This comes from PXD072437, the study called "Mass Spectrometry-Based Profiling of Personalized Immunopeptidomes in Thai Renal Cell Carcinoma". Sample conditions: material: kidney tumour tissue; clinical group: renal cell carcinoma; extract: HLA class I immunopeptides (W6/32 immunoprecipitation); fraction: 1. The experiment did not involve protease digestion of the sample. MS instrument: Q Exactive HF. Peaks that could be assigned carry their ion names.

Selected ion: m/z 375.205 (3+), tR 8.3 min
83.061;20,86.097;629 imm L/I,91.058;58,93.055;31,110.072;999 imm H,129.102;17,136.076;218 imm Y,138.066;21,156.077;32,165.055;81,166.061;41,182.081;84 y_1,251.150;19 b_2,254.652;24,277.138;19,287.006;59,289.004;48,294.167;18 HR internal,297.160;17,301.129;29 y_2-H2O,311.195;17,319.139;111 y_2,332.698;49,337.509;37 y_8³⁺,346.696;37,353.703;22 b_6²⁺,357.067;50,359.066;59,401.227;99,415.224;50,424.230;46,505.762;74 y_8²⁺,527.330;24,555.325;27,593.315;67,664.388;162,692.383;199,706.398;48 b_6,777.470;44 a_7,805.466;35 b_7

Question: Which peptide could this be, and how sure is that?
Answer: {"IHRELGVHY": "90%"}